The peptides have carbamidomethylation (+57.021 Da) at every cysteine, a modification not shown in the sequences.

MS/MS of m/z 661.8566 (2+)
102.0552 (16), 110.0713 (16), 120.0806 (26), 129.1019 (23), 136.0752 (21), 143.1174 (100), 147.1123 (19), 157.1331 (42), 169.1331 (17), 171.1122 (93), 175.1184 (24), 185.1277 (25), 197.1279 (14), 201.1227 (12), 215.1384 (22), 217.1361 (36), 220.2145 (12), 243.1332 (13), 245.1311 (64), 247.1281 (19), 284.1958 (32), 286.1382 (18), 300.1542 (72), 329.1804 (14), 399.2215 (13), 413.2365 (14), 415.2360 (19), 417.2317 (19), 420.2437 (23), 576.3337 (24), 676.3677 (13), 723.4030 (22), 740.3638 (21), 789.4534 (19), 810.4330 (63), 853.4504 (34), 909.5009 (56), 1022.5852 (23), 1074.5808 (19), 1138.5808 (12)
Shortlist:
* LAN(+0.98)GILTM(+15.99)TLMK	40%
* LAN(+0.98)GILTMTLM(+15.99)K	35%
* something unlisted	25%
The fragments leave the site open.
Observed mass: 1321.699 Da
Fragment ions for the first candidate: y1 (147.1123), y6 (740.3638), y7 (853.4504), y10 (1138.5808), b2 (185.1277), b3 (300.1542), y1-H2O (129.1019), y6-CH4SO (676.3677), y7-CH4SO (789.4534), y10-CH4SO (1074.5808), a2 (157.1331)

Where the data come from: Conditions of this sample: organism: Homo sapiens; material: ancient dental calculus; protein fraction: insoluble (GuHCl). Digestion protease: trypsin.